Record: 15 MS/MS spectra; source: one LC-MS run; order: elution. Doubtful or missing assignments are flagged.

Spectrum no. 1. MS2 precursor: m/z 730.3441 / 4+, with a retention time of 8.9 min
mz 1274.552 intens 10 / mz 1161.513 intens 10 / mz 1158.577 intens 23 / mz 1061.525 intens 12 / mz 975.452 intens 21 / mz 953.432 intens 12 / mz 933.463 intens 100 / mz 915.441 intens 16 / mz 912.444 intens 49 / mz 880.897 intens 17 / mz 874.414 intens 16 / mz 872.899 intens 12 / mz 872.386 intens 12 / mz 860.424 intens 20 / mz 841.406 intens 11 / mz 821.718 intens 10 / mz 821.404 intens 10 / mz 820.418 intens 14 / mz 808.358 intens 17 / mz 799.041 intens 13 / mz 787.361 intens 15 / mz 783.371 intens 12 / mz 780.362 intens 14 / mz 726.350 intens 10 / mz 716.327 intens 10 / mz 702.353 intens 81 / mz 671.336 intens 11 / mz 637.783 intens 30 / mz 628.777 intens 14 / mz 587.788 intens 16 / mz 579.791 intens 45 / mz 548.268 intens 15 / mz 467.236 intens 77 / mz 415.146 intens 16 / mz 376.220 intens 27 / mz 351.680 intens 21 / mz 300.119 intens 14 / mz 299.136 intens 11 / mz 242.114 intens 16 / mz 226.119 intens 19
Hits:
#1 GPSGPQGP(+15.99)GGPP(+15.99)GP(+15.99)KGNSGEPGAP(+15.99)GSKGDTGAK: 15%
#2 GPSGPQGP(+15.99)GGP(+15.99)P(+15.99)GPKGNSGEPGAP(+15.99)GSKGDTGAK: 15%
#3 anything else: 70%
The peaks do not settle the modification site.
Neutral mass: 2917.347 Da
Annotation under the best match:
  226.119 int PQ
  242.114 b3
  299.136 b4
  376.220 y4
  467.236 y10++
  548.268 y6
  579.791 y13++
  780.362 a10
  799.041 y27+++
  808.358 b10
  820.418 y9
  872.386 b20-NH3++
  880.897 b20++
  933.463 y10
  1061.525 y12
  1158.577 y13

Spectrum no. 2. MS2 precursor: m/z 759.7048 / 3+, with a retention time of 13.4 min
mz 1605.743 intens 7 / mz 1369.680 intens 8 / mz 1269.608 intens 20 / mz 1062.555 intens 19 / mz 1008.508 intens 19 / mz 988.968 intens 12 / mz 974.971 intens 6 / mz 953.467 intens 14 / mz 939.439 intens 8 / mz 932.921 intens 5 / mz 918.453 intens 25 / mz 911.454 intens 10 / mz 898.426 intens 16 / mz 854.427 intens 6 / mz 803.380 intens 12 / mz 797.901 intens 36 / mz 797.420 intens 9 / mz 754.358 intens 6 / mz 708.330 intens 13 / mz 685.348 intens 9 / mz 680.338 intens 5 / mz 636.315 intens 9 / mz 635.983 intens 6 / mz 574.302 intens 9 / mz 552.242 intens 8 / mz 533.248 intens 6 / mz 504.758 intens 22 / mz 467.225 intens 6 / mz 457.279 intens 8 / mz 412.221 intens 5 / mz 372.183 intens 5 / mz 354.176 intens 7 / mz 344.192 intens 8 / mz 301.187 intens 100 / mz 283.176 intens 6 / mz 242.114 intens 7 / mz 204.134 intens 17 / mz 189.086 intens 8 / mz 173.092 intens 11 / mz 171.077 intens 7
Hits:
#1 GGLGSP(+15.99)GP(+15.99)KGDKGEPGGPGADGVPGK: 35%
#2 anything else: 65%
Neutral mass: 2276.093 Da
Annotation:
  171.077 int P(+15.99)G
  204.134 y2
  283.176 y3-H2O
  301.187 y3
  344.192 a5
  354.176 b5-H2O
  372.183 b5
  412.221 int P(+15.99)GP(+15.99)K
  457.279 y5
  467.225 b6-H2O
  504.758 y12++
  797.420 y9
  854.427 y10
  911.454 y11
  939.439 b22++
  953.467 y21++
  988.968 b23++
  1008.508 y12
  1269.608 b14

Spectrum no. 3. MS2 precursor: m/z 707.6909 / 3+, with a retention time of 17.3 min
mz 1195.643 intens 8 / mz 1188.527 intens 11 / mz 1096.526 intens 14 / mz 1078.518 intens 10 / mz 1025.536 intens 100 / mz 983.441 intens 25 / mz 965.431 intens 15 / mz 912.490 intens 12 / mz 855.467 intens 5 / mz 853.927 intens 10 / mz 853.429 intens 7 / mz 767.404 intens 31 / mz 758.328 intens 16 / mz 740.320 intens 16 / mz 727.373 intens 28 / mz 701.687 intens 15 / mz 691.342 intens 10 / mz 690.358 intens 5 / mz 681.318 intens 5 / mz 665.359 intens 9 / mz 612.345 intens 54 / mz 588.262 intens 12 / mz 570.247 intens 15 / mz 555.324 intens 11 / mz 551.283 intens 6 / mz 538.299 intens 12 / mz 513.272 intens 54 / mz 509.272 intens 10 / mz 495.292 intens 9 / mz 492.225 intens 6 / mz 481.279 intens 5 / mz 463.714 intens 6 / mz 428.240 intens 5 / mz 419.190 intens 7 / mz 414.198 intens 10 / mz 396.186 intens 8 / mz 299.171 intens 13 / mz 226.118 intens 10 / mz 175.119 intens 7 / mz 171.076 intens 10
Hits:
#1 EGTKGDP(+15.99)GPAGLP(+15.99)GKDGPP(+15.99)GLR: 70%
#2 anything else: 30%
Neutral mass: 2120.051 Da
Annotation:
  171.076 int P(+15.99)G
  175.119 y1
  226.118 int GPA
  299.171 int P(+15.99)GK
  396.186 int P(+15.99)GPAG
  414.198 int KGDP(+15.99)
  419.190 b9-H2O++
  428.240 y8++
  463.714 b10++
  492.225 b11++
  509.272 int P(+15.99)GPAGL
  513.272 y10++
  538.299 y5-NH3
  555.324 y5
  570.247 b6-H2O
  588.262 b6
  612.345 y6
  701.687 prec-H2O+++
  727.373 y7
  740.320 b8-H2O
  758.328 b8
  767.404 y16++
  853.429 y18++
  853.927 y18++ isotope
  855.467 y8
  912.490 y9
  965.431 b11-H2O
  983.441 b11
  1025.536 y10
  1078.518 b12-H2O
  1096.526 b12
  1195.643 y12

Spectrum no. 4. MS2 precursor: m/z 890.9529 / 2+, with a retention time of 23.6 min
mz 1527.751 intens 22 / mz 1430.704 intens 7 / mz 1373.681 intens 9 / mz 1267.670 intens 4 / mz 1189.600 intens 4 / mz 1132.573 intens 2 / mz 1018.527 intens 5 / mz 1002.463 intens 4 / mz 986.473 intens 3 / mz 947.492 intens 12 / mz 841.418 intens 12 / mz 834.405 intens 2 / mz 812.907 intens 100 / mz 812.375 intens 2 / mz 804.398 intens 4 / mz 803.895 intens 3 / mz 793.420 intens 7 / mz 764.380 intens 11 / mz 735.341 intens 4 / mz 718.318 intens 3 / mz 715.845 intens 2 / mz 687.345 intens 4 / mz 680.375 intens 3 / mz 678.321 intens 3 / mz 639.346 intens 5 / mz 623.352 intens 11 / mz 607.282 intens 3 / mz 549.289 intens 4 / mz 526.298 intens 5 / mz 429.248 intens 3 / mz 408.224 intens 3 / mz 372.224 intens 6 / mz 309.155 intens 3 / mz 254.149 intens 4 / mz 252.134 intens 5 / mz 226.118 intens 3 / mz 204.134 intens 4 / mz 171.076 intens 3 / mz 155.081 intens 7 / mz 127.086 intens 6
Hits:
#1 VGPPGPSGNAGPP(+15.99)GPPGPAGK: 75%
#2 anything else: 25%
Neutral mass: 1779.891 Da
Annotation:
  127.086 int GP-CO
  155.081 int GP
  171.076 int P(+15.99)G
  204.134 y2
  226.118 int AGP
  252.134 int GPP
  254.149 b3
  309.155 int GPPG
  372.224 y4
  408.224 b5
  429.248 y5
  526.298 y6
  623.352 y7
  680.375 y8
  687.345 y16++
  764.380 y18++
  793.420 y9
  803.895 y19-H2O++
  804.398 y19-NH3++
  812.907 y19++
  834.405 b10
  841.418 y20++
  947.492 y11
  1018.527 y12
  1132.573 y13
  1189.600 y14
  1373.681 y16
  1430.704 y17
  1527.751 y18

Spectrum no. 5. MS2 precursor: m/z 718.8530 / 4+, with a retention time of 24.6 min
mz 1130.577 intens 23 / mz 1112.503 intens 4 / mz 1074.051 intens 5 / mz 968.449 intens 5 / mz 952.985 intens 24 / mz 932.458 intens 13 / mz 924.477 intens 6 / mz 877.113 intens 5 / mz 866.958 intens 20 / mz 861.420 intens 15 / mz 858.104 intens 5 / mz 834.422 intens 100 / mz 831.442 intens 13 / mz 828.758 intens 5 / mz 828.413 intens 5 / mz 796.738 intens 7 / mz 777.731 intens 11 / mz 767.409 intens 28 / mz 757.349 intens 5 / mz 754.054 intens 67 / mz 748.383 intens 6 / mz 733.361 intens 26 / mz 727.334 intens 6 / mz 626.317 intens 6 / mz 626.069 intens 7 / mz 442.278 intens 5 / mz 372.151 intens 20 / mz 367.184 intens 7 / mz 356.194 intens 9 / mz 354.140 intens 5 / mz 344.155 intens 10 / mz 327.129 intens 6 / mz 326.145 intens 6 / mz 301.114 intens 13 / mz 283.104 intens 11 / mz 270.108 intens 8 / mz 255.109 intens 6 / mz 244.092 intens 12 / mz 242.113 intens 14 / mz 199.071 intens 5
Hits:
#1 GDAGAP(+15.99)GAP(+15.99)GGKGDAGAP(+15.99)GERGPP(+15.99)GLAGAPGLR: 30%
#2 anything else: 70%
Neutral mass: 2871.383 Da
Annotation:
  242.113 int GAP(+15.99)
  244.092 b3
  283.104 b4-H2O
  301.114 b4
  344.155 a5
  354.140 b5-H2O
  356.194 int P(+15.99)GGK
  372.151 b5
  442.278 y4
  754.054 y25+++
  767.409 y16++
  777.731 y26+++
  796.738 y27+++
  831.442 y18++
  834.422 y28+++
  858.104 y29+++
  866.958 y19++
  877.113 y30+++
  924.477 y20++
  952.985 y21++
  968.449 b12
  1074.051 y24++
  1130.577 y25++

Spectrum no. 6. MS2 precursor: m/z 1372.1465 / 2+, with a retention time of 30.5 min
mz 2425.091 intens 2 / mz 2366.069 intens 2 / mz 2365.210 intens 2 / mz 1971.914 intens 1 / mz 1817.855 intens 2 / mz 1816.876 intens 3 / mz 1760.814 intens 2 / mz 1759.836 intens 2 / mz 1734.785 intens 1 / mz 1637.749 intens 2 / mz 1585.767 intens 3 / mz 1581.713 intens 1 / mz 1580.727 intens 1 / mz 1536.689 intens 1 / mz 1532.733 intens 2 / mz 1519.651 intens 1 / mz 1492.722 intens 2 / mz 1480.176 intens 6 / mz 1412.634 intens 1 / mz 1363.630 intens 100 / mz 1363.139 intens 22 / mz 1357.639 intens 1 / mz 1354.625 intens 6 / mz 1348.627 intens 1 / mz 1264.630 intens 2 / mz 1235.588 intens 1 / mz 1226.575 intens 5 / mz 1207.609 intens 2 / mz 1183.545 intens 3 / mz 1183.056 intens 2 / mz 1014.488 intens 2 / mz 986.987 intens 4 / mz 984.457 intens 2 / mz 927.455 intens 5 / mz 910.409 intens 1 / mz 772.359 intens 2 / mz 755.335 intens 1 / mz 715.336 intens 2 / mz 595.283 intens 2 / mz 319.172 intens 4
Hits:
#1 QGPSGASGERGPP(+15.99)GPMGPPGLAGPP(+15.99)GESGR: 35%
#2 anything else: 65%
Neutral mass: 2742.278 Da
Annotation:
  319.172 y3
  715.336 y7
  755.335 y8-NH3
  772.359 y8
  910.409 b10-NH3
  984.457 b11
  986.987 y21++
  1207.609 y13
  1264.630 y14
  1348.627 b15
  1363.139 prec-H2O++
  1363.630 prec-NH3++
  1492.722 y16
  1519.651 b17-NH3
  1532.733 y17-NH3
  1536.689 b17
  1759.836 y19
  1816.876 y20

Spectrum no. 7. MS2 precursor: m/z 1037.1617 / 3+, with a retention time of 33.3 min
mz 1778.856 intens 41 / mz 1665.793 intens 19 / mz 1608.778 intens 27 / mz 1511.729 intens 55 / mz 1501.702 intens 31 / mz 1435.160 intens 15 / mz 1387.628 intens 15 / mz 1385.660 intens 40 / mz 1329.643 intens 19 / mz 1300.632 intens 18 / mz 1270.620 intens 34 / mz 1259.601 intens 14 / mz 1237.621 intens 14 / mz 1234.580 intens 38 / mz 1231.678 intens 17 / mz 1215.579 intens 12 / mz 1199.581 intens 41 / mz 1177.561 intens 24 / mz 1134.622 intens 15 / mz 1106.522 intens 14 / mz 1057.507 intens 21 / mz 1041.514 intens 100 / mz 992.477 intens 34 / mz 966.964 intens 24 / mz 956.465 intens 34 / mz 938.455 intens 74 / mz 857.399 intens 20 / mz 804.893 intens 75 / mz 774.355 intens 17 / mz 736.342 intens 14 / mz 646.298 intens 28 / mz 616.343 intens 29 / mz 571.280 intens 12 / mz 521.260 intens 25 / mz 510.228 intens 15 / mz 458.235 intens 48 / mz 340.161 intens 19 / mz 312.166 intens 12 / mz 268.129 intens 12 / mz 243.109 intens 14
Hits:
#1 GGAGPP(+15.99)GPEGGKGAAGPP(+15.99)GPP(+15.99)GAAGTPGLQGMPGER: 35%
#2 anything else: 65%
Neutral mass: 3108.463 Da
Annotation:
  243.109 b4
  268.129 int GPP(+15.99)
  312.166 a5
  340.161 b5
  458.235 y4
  510.228 b7
  521.260 y10++
  646.298 y6
  774.355 y7
  804.893 y17++
  938.455 y20++
  966.964 y21++
  1041.514 y10
  1057.507 y24-H2O++
  1106.522 b14
  1177.561 b15
  1199.581 y12
  1234.580 b16
  1270.620 y13
  1300.632 y29++
  1385.660 y31++
  1501.702 b19
  1511.729 y16
  1608.778 y17
  1665.793 y18
  1778.856 y19

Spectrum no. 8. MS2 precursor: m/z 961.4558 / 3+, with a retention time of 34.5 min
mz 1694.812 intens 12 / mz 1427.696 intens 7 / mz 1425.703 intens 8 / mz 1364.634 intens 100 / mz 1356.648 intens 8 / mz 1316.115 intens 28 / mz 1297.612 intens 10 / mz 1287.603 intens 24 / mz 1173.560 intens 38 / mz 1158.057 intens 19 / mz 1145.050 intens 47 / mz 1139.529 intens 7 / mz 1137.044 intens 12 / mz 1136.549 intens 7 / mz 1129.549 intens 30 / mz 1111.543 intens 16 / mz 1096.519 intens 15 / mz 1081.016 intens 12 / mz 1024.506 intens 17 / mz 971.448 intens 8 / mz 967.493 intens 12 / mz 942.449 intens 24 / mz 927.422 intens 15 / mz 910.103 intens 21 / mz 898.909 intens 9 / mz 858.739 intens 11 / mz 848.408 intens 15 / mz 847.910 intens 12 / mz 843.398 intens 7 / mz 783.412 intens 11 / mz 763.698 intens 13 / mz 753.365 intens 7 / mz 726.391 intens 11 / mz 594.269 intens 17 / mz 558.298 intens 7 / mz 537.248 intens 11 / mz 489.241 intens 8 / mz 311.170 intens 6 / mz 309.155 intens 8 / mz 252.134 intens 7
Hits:
#1 GPPGPMGPPGLAGPP(+15.99)GESGREGAPGAEGSP(+15.99)GR: 30%
#2 anything else: 70%
Neutral mass: 2881.346 Da
Annotation:
  252.134 b3
  309.155 b4
  489.241 y5
  537.248 b6
  594.269 b7
  843.398 y9
  898.909 y19++
  927.422 y20++
  942.449 y31+++
  971.448 y11
  1096.519 y24++
  1145.050 y25++
  1173.560 y26++
  1287.603 y28++
  1316.115 y29++
  1364.634 y30++

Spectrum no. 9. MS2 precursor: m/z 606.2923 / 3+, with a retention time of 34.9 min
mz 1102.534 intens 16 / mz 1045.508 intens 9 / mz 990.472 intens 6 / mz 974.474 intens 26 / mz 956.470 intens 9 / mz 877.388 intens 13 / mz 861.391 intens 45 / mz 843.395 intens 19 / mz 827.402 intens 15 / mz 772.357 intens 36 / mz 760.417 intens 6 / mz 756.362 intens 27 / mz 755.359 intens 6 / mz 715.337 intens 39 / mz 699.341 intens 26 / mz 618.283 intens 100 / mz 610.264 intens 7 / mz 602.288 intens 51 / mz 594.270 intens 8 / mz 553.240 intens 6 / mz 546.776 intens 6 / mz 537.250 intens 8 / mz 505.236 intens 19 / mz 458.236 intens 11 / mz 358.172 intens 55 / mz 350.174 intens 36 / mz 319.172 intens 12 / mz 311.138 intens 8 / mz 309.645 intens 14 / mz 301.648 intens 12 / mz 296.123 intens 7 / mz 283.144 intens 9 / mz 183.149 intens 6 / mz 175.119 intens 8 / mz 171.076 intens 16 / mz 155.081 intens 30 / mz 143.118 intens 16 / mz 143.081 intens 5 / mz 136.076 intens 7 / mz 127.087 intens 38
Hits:
#1 GPPGPMGPP(+15.99)GLAGPP(+15.99)GESGR: 35%
#2 GPP(+15.99)GPMGPPGLAGPP(+15.99)GESGR: 25%
#3 anything else: 40%
The peaks do not settle the modification site.
Neutral mass: 1815.855 Da
Annotation under the best match:
  127.087 a2
  143.081 int P(+15.99)G-CO
  155.081 b2
  171.076 int P(+15.99)G
  175.119 y1
  309.645 y6++
  319.172 y3
  358.172 y7++
  505.236 y5
  537.250 b6
  553.240 int PMGPP(+15.99)G
  594.270 b7
  618.283 y6
  715.337 y7
  772.357 y8
  843.395 y9
  861.391 b10
  956.470 y10
  974.474 b11
  1045.508 b12
  1102.534 b13

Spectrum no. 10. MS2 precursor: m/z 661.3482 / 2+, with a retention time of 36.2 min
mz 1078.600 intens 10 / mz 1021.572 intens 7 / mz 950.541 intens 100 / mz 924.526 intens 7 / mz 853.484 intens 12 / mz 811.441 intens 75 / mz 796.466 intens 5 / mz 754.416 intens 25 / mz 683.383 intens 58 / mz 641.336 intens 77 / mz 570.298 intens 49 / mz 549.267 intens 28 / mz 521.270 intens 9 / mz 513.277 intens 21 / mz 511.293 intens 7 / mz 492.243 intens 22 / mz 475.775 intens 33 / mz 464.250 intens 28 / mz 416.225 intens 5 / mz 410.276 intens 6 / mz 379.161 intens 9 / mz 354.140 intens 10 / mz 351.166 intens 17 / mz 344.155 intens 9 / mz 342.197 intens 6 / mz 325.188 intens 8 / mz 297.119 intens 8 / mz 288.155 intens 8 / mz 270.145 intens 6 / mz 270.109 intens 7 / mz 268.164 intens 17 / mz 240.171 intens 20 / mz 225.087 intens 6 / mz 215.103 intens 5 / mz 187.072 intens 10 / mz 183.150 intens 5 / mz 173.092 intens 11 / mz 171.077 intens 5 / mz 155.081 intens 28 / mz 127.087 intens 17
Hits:
#1 GEGGAPGLPGIAGP(+15.99)R: 40%
#2 GEGGAPGLP(+15.99)GIAGPR: 30%
#3 anything else: 30%
The peaks do not settle the modification site.
Neutral mass: 1320.682 Da
Annotation under the best match:
  187.072 b2
  268.164 int PGL
  325.188 int GLPG
  342.197 y7++
  354.140 b5-H2O
  416.225 y4
  475.775 y10++
  511.293 y11++
  683.383 y7
  796.466 y8
  853.484 y9
  950.541 y10
  1021.572 y11
  1078.600 y12

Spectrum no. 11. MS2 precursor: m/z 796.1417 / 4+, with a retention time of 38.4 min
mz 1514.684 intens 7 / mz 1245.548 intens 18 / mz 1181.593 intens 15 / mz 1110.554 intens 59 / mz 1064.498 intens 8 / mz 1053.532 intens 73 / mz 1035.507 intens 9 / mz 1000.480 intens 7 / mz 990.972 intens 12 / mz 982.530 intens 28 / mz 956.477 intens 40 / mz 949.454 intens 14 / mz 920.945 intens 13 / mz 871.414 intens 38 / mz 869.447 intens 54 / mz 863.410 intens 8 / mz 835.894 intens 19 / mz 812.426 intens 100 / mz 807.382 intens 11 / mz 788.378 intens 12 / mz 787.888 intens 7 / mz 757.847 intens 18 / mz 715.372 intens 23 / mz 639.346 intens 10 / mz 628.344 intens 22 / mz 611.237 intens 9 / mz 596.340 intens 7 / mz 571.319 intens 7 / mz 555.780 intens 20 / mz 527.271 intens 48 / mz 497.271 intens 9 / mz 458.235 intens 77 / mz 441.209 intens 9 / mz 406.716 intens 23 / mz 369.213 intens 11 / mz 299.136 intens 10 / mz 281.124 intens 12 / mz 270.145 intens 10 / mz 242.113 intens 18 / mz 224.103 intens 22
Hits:
#1 GPSGPP(+15.99)GPDGNKGEPGVVGAVGTAGPSGPSGLPGER: 25%
#2 anything else: 75%
Neutral mass: 3180.538 Da
Annotation:
  224.103 b3-H2O
  242.113 b3
  281.124 b4-H2O
  299.136 b4
  406.716 y8++
  441.209 y4-NH3
  458.235 y4
  527.271 y11++
  555.780 y12++
  571.319 y5
  628.344 y6
  715.372 y7
  812.426 y8
  863.410 b20-H2O++
  869.447 y9
  956.477 y10
  1053.532 y11
  1110.554 y12
  1181.593 y13
  1245.548 b14-H2O

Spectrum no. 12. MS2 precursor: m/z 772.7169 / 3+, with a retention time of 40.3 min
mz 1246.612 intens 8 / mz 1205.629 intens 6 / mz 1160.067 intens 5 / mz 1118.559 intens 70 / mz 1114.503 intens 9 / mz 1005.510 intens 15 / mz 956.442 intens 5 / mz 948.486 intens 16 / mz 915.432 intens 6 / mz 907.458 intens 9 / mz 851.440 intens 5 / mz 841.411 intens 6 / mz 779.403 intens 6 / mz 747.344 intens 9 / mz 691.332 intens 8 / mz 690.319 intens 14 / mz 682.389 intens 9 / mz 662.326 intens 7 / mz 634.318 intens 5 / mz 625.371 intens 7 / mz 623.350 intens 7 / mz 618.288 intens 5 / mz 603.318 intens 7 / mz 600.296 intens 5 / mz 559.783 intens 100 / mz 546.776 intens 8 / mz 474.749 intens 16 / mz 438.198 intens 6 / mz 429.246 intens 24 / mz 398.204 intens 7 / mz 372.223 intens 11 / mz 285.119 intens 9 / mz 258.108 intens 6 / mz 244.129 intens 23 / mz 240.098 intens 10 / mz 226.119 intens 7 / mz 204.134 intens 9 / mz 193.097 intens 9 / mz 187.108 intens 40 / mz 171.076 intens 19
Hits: not identified
Neutral mass: 2315.129 Da

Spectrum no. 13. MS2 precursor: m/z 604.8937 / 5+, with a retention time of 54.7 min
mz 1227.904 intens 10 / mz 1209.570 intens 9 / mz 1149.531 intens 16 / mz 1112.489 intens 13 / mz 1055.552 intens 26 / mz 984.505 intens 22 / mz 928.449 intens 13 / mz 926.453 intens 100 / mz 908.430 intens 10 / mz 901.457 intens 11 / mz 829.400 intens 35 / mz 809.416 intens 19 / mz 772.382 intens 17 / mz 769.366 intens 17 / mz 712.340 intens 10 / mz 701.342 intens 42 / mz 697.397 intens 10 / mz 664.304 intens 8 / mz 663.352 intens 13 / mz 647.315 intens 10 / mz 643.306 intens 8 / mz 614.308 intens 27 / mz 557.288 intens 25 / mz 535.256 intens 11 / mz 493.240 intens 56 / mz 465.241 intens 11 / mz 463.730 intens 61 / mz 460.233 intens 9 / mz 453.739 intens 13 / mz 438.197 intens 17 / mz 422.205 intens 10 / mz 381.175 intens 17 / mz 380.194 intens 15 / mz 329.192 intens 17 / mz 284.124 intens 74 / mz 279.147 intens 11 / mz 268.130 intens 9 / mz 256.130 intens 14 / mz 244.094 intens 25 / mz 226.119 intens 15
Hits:
#1 GLP(+15.99)GPPGAPGPQGFQGPPGEPGEPGASGPMGPR: 15%
#2 GLPGPP(+15.99)GAPGPQGFQGPPGEPGEPGASGPMGPR: 15%
#3 anything else: 70%
The peaks do not settle the modification site.
Neutral mass: 3019.432 Da
Annotation under the best match:
  226.119 int PQ
  268.130 int P(+15.99)GP
  279.147 y5++
  284.124 int PGE
  329.192 y3
  380.194 int PGPQ
  381.175 int PPGE
  422.205 int P(+15.99)GPPG
  438.197 int PGEPG
  460.233 y4
  463.730 y10++
  493.240 int P(+15.99)GPPGA
  557.288 y5
  614.308 y6
  663.352 b8
  701.342 y7
  772.382 y8
  829.400 y9
  926.453 y10
  1209.570 y13

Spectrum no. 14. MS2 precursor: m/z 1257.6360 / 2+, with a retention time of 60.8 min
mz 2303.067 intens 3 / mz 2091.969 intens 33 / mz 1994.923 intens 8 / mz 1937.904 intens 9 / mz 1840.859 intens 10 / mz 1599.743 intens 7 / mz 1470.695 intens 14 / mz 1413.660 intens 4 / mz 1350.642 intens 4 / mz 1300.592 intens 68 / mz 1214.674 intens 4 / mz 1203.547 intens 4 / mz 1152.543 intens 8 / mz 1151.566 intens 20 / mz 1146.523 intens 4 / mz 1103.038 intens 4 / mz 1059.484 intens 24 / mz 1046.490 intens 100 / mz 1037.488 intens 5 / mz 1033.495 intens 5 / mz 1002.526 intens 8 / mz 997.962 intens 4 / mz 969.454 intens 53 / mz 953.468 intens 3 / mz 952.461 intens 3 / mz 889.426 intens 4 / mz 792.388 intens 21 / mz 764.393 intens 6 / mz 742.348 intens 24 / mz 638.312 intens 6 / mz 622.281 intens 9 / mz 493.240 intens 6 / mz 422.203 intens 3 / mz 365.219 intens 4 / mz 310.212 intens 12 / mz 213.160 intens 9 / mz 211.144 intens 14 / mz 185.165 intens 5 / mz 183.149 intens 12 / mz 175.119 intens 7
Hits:
#1 IVPLPGPP(+15.99)GAEGLPGSP(+15.99)GFP(+15.99)GPQGDR: 65%
#2 anything else: 35%
Neutral mass: 2513.257 Da
Annotation:
  175.119 y1
  183.149 int PL-CO
  185.165 a2
  211.144 int PL
  213.160 b2
  310.212 b3
  365.219 int PLPG
  422.203 int PGPP(+15.99)G
  493.240 int PGPP(+15.99)GA
  742.348 y7
  889.426 y8
  969.454 y20++
  997.962 y21++
  1037.488 y22-H2O++
  1046.490 y22++
  1059.484 y10
  1103.038 y23++
  1146.523 y11
  1151.566 y24++
  1203.547 y12
  1214.674 b13
  1300.592 y13
  1413.660 y14
  1470.695 y15
  1599.743 y16
  1840.859 y19
  1937.904 y20
  1994.923 y21
  2091.969 y22

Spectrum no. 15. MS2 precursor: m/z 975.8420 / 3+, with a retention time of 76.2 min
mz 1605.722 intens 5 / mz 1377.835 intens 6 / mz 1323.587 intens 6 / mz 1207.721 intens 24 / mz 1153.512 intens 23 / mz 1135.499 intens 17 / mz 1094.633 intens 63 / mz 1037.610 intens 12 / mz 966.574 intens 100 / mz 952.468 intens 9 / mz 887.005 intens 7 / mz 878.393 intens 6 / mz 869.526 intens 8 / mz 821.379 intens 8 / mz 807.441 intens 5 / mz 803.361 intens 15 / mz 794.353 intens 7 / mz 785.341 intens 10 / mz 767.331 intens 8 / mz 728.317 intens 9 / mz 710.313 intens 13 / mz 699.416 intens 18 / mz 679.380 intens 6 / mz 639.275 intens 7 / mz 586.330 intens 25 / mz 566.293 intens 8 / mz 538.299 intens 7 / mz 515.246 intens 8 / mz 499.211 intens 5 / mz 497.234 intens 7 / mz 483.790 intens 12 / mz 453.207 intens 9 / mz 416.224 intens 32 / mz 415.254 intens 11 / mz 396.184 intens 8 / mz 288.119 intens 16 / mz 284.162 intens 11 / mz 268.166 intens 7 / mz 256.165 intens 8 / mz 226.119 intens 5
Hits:
#1 GPSGEAGTAGPP(+15.99)GTP(+15.99)GPQGLLGAPGILGLPGSR: 35%
#2 anything else: 65%
Neutral mass: 2924.504 Da
Annotation:
  226.119 int PQ
  268.166 int PGI
  416.224 y4
  453.207 int P(+15.99)GPQG
  483.790 y10++
  499.211 b6
  566.293 int P(+15.99)GPQGL
  586.330 y6
  639.275 b8-H2O
  699.416 y7
  710.313 b9-H2O
  728.317 b9
  767.331 b10-H2O
  785.341 b10
  869.526 y9
  887.005 y19++
  966.574 y10
  1037.610 y11
  1094.633 y12
  1135.499 b14-H2O
  1153.512 b14
  1207.721 y13
  1323.587 b16
  1377.835 y15
  1605.722 b19

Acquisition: The material is from Homo sapiens. Conditions of this sample: material: dermis (de-epithelialized skin); extract: 4 M guanidine hydrochloride (integral ECM fraction). Proteolysis was carried out with trypsin. Measurements were performed with Q Exactive as the instrument.